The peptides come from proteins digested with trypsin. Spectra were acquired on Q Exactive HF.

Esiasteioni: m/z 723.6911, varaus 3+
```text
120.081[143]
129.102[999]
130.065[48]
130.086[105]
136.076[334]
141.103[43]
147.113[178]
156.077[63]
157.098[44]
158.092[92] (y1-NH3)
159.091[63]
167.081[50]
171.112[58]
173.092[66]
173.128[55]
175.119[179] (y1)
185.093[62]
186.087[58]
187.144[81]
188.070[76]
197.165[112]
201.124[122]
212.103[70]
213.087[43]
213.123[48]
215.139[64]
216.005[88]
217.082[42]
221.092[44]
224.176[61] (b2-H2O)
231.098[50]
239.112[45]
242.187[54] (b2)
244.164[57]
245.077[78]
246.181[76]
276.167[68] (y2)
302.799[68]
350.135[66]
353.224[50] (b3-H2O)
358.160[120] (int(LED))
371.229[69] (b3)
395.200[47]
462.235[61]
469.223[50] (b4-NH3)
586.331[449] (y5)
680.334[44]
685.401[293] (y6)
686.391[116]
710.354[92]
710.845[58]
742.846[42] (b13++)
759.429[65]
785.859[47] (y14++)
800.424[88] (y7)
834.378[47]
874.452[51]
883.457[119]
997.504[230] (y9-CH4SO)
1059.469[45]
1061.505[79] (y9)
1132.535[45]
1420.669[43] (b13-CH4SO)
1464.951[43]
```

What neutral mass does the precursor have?
Evaluating 3 × (m/z − 1.00728) gives 2168.051 Da.

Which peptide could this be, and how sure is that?
KLEDLSPSTHNM(ox)DVPNVTR
Conf.: confident

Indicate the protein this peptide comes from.
Eukaryotic translation initiation factor 5A (Aud_010603, A0A8H3N9B6, Aspergillus udagawae), residues 69 to 87; it is shared, with other genes numbering 3.

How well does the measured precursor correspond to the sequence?
The calculated value is m/z 723.6917, and the resulting error is -0.8 ppm.